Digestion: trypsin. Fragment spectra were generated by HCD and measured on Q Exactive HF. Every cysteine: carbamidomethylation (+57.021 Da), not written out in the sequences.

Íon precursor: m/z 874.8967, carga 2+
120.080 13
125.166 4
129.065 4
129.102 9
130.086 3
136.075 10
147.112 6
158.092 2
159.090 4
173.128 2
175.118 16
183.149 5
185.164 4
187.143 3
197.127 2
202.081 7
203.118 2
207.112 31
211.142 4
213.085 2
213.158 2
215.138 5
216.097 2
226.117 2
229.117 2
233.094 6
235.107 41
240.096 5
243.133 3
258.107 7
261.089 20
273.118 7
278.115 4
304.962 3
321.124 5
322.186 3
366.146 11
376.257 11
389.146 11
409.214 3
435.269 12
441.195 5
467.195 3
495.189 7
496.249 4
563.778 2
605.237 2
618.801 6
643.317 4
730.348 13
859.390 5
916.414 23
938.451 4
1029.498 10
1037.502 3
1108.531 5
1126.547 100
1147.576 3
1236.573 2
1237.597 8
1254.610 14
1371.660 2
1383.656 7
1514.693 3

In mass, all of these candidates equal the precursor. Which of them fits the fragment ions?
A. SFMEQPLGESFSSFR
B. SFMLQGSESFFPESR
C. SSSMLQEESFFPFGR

A - SFMEQPLGESFSSFR.

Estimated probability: 0.99
Interpreted peaks:
immonium F	120.080
y1-17	158.092
y1	175.118
int(PL-28)	183.149
a2	207.112
int(PL)	211.142
int(QP)	226.117
int(ME-28)	233.094
b2	235.107
int(EQ-18)	240.096
int(EQ)	258.107
int(ME)	261.089
y2	322.186
b3	366.146
int(MEQ)	389.146
y3	409.214
a4	467.195
b4	495.189
y4	496.249
y10(2+)	563.778
b5-18	605.237
y11-18(2+)	618.801
y5	643.317
y6	730.348
y7	859.390
y8	916.414
y9	1029.498
y10-18	1108.531
y10	1126.547
y11	1254.610
y12	1383.656
y13	1514.693